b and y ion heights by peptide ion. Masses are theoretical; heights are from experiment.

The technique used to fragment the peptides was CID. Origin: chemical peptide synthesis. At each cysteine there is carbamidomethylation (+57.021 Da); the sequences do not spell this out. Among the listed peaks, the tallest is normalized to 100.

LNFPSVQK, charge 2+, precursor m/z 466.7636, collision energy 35
147.113	3 "y(1)"
228.134	55 "b(2)"
275.171	3 "y(2)"
353.200	9 "y(6)++"
375.203	40 "b(3)"
410.222	3 "y(7)++"
461.272	5 "y(4)"
558.325	87 "y(5)"
559.287	23 "b(5)"
658.356	2 "b(6)"
705.393	100 "y(6)"
786.414	5 "b(7)"
819.436	7 "y(7)"

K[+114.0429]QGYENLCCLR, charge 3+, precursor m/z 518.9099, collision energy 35
175.119	7 "y(1)"
224.620	1 "y(3)++"
288.203	7 "y(2)"
304.636	19 "y(4)++"
360.669	2 "b(5)++"
361.178	19 "y(5)++"
371.204	10 "b(2)"
417.691	24 "b(6)++"
428.225	3 "b(3)"
448.234	42 "y(3)"
474.233	65 "b(7)++"
482.721	8 "y(7)++"
554.248	13 "b(8)++"
564.252	2 "y(8)++"
591.289	7 "b(4)"
592.763	15 "y(9)++"
608.264	100 "y(4)"
634.263	5 "b(9)++"
656.792	3 "y(10)++"
690.805	10 "b(10)++"
720.331	9 "b(5)"
721.348	15 "y(5)"
834.374	14 "b(6)"
835.391	8 "y(6)"
947.458	5 "b(7)"

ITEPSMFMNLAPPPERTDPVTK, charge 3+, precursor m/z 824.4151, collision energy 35
444.282	7 "y(4)"
570.306	3 "y(10)++"
618.833	36 "y(11)++"
654.351	12 "y(12)++"
659.307	2 "b(6)"
767.915	6 "y(14)++"
806.375	3 "b(7)"
816.457	1 "y(7)"
833.435	6 "y(15)++"
906.969	14 "y(16)++"
972.490	4 "y(17)++"
1014.482	4 "b(18)++"
1016.006	3 "y(18)++"
1064.532	100 "y(19)++"
1129.053	31 "y(20)++"
1164.543	1 "b(10)"
1179.577	8 "y(21)++"
1235.580	7 "b(11)"
1236.658	7 "y(11)"

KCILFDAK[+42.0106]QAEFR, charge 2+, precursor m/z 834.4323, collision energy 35
289.133	4 "b(2)"
322.187	18 "y(2)"
402.217	6 "b(3)"
424.720	5 "b(7)++"
451.230	8 "y(3)"
515.301	10 "b(4)"
522.267	15 "y(4)"
577.285	2 "y(9)++"
633.828	4 "y(10)++"
650.326	22 "y(5)"
662.369	17 "b(5)"
690.370	1 "y(11)++"
747.376	1 "b(12)++"
770.385	15 "y(12)++"
777.396	41 "b(6)"
820.431	24 "y(6)"
848.433	4 "b(7)"
891.468	82 "y(7)"
1006.495	79 "y(8)"
1018.539	14 "b(8)"
1146.598	10 "b(9)"
1153.564	100 "y(9)"
1217.635	10 "b(10)"
1266.648	62 "y(10)"
1346.677	21 "b(11)"
1379.732	36 "y(11)"
1493.746	6 "b(12)"
1539.762	23 "y(12)"